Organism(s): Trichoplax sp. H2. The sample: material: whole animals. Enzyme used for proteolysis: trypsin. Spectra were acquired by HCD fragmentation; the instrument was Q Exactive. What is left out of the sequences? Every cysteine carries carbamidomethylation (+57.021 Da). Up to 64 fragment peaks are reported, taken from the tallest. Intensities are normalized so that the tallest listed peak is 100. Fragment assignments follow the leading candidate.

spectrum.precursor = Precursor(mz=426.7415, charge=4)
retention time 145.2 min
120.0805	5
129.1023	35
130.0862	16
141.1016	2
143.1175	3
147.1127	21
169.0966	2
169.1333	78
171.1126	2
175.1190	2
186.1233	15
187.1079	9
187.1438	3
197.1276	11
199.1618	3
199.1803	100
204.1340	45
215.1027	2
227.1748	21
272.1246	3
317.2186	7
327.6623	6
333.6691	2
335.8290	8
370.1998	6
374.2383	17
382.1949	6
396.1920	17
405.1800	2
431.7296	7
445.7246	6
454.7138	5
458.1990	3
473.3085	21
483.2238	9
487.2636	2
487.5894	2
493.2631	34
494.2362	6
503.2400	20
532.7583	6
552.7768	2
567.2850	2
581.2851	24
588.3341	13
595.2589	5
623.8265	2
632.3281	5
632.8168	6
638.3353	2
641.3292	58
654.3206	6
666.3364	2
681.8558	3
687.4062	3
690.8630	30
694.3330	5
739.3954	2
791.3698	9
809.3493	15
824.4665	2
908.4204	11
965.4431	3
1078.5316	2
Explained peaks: 147.1127 = y1, 204.1340 = y2, 317.2186 = y3, 374.2383 = y4, 473.3085 = y5, 588.3341 = y6, 687.4062 = y7, 824.4665 = y8, 641.3292 = y12^2+, 690.8630 = y13^2+, 739.3954 = y14^2+, 493.2631 = y14^3+, 370.1998 = y14^4+, 227.1748 = b2, 129.1023 = y1-18, 130.0862 = y1-17, 186.1233 = y2-18, 187.1079 = y2-17, 632.3281 = y12-18^2+, 632.8168 = y12-17^2+, 681.8558 = y13-18^2+, 199.1803 = a2, 143.1175 = internal-GI-28, 169.1333 = internal-PV-28, 171.1126 = internal-GI, 197.1276 = internal-PV, 215.1027 = internal-VD, 272.1246 = internal-DVG, 458.1990 = internal-GERD, 654.3206 = internal-PVGERD
Best match: LLPVGERDHVDVGIGK (99%)
Mods: none; Theoretical neutral mass: 1702.9366 Da; Matched intensity: 74%; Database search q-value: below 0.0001; From protein: Metallo-beta-lactamase domain-containing protein (TRIADDRAFT_37642, B3RTI2); Location: 225-240; Neutral mass: 1702.937 Da; Residues the ladder does not order: G5-D8